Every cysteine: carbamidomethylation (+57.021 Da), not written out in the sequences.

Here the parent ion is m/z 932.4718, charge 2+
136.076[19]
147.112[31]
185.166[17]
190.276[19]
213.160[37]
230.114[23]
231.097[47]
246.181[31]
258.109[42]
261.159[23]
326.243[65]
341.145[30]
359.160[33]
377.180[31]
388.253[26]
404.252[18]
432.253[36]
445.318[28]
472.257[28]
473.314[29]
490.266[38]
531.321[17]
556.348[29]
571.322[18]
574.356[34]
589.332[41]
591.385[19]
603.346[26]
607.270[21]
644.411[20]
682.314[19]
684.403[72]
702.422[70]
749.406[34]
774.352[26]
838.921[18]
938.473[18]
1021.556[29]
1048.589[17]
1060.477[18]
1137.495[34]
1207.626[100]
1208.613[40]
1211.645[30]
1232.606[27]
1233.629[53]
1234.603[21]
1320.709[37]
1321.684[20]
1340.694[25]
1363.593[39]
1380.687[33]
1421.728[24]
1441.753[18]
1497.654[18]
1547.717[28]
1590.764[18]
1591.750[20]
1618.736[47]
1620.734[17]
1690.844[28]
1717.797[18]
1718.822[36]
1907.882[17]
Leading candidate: TSSFTEYTVVPEIAAVK and a sodium ion in place of a proton (+21.982 Da), position not fixed by the fragments
Probability correct: 90%
Observed mass: 1862.929 Da
Peak annotations:
- 136.08: Y immonium
- 147.11: y1
- 246.18: y2
- 258.11: b3-H2O
- 388.25: y4
- 749.41: y7
- 1048.59: y10
- 1211.65: y11
- 1340.69: y12
- 1363.59: b12
- 1441.75: y13
- 1547.72: b14
- 1618.74: b15
- 1717.80: b16

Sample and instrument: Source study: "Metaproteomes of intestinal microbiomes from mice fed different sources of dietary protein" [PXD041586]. Enzymatic digestion was performed using trypsin. The measurements used Q Exactive HF as the mass spectrometer and HCD for fragmentation.